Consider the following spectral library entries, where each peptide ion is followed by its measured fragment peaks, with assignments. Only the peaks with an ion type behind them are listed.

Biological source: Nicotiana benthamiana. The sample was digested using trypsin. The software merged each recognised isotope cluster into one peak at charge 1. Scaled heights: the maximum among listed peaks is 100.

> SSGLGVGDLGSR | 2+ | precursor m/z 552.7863
pk 147.076 7 [a2]
pk 157.061 4 [b2-H2O]
pk 175.071 7 [b2]
pk 175.119 31 [y1]
pk 214.082 23 [b3-H2O]
pk 228.134 3 [int. GLG]
pk 232.092 19 [b3]
pk 272.124 4 [int. VGD]
pk 317.182 12 [a4]
pk 345.177 3 [b4]
pk 384.188 4 [b5-H2O]
pk 432.255 19 [y4]
pk 543.780 3 [parent-H2O^2]
pk 547.282 5 [y5]
pk 604.304 59 [y6]
pk 703.373 18 [y7]
pk 760.394 100 [y8]
pk 873.478 10 [y9]
pk 912.488 3 [y10-H2O]
pk 930.499 14 [y10]
Confidence in the match: 99%

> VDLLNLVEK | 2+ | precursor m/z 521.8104
pk 102.055 11 [imm(E)]
pk 129.102 29 [y1-H2O]
pk 130.086 12 [y1-NH3]
pk 147.113 33 [y1]
pk 187.107 35 [a2]
pk 215.102 57 [b2]
pk 258.145 14 [y2-H2O]
pk 276.155 19 [y2]
pk 328.185 17 [b3]
pk 341.217 18 [int. LLN]
pk 375.224 15 [y3]
pk 454.302 9 [int. LLNL]
pk 488.309 10 [y4]
pk 602.351 64 [y5]
pk 715.434 69 [y6]
pk 828.518 78 [y7]
pk 943.544 100 [y8]
Confidence in the match: 99%

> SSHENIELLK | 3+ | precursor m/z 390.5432
pk 102.055 42 [imm(E)]
pk 110.071 51 [imm(H)]
pk 129.102 88 [y1-H2O]
pk 130.086 35 [y1-NH3]
pk 147.113 100 [y1]
pk 187.144 11 [y3^2]
pk 242.186 7 [y2-H2O]
pk 260.197 42 [y2]
pk 373.281 33 [y3]
pk 441.172 18 [b4]
pk 484.314 41 [y4-H2O]
pk 502.323 49 [y4]
pk 538.189 20 [b5-NH3]
pk 555.215 76 [b5]
pk 640.306 36 [a6]
pk 668.300 18 [b6]
Confidence in the match: 99%

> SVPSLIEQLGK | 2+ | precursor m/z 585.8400
pk 129.102 9 [y1-H2O]
pk 130.086 2 [y1-NH3]
pk 147.113 5 [y1]
pk 157.097 6 [int. PS-CO]
pk 159.113 27 [a2]
pk 167.081 3 [int. PS-H2O]
pk 169.133 2 [int. VP-CO]
pk 185.092 12 [int. PS]
pk 187.108 8 [b2]
pk 197.128 4 [int. VP]
pk 204.134 4 [y2]
pk 215.139 4 [int. IE-CO]
pk 243.134 3 [int. IE]
pk 280.165 5 [int. PSL-H2O]
pk 298.176 6 [int. PSL]
pk 317.218 2 [y3]
pk 356.218 2 [int. LIE]
pk 411.260 2 [int. PSLI]
pk 445.277 3 [y4]
pk 483.786 2 [y9-H2O^2]
pk 484.280 2 [b5]
pk 540.303 2 [int. PSLIE]
pk 574.319 10 [y5]
pk 668.361 3 [int. PSLIEQ]
pk 687.403 14 [y6]
pk 800.488 18 [y7]
pk 887.519 26 [y8]
pk 984.572 100 [y9]
Confidence in the match: 99%

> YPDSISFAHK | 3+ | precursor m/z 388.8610
pk 110.071 17 [imm(H)]
pk 120.081 92 [imm(F)]
pk 129.102 28 [y1-H2O]
pk 130.086 9 [y1-NH3]
pk 136.076 100 [imm(Y)]
pk 147.113 20 [y1]
pk 243.113 24 [b2-H2O]
pk 266.162 7 [y2-H2O]
pk 284.172 14 [y2]
pk 300.119 14 [int. PDS]
pk 355.210 13 [y3]
pk 463.182 11 [b4]
pk 502.276 19 [y4]
pk 589.309 33 [y5]
pk 789.425 12 [y7]
pk 904.453 19 [y8]
pk 1001.509 26 [y9]
Confidence in the match: 99%